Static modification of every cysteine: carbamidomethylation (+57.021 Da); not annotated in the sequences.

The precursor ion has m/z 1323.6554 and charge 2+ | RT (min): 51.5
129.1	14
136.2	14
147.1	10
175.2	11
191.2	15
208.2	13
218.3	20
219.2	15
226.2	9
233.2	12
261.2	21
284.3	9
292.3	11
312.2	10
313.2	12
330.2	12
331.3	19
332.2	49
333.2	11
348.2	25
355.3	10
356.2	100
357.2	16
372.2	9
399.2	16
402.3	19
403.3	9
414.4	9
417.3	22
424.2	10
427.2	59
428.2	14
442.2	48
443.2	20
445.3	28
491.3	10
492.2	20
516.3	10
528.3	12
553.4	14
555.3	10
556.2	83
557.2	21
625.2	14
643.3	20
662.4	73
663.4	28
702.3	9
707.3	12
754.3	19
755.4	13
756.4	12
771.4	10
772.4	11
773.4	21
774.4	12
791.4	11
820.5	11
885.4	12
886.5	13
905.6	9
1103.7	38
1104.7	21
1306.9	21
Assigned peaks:
mz,ion
129.1,y1-H2O
136.2,Imm-Y
147.1,y1
208.2,b2-H2O
218.3,y2
226.2,b2
313.2,y3-H2O
331.3,y3
355.3,b3-H2O
356.2,b3-NH3
357.2,b3-NH3 isotope
402.3,y4
427.2,b4-NH3
428.2,b4-NH3 isotope
555.3,b5-H2O
556.2,b5-NH3
557.2,b5-NH3 isotope
643.3,b6-NH3
662.4,y6
663.4,y6 isotope
771.4,b7-H2O
772.4,b7-NH3
791.4,y7
885.4,b8-NH3
905.6,y8
1103.7,y10
1104.7,y10 isotope
Suggested sequence: QPM[Oxidation]AESELLQGTLEPTNEPYAIAK, probability 0.90
Mods: oxidation on M3
Elemental formula: C115H184N28O41S
Calculated monoisotopic mass: 2645.2894 Da
Precursor error: +2.6 ppm
Matched intensity: 53%
Backbone bonds with an ion: 9 of 23
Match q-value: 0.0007
Protein match: GDP-L-fucose synthase (fcl, P32055)
Residues: 117-140
Taxon: Escherichia coli

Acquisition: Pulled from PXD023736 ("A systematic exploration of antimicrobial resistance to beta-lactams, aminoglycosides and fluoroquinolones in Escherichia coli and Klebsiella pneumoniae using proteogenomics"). This one is from Escherichia coli. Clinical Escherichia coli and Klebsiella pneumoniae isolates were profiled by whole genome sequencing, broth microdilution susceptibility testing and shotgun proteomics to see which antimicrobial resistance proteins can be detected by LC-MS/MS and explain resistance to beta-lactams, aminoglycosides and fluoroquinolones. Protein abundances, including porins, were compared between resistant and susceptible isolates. Sample details: material: cell pellet; medium: Mueller-Hinton II broth; time: overnight culture. Peptides were generated by digestion with trypsin. The instrument in this experiment was Orbitrap Fusion Lumos; ions were fragmented by HCD. Low-resolution MS/MS; allow 0.5 m/z on fragment masses.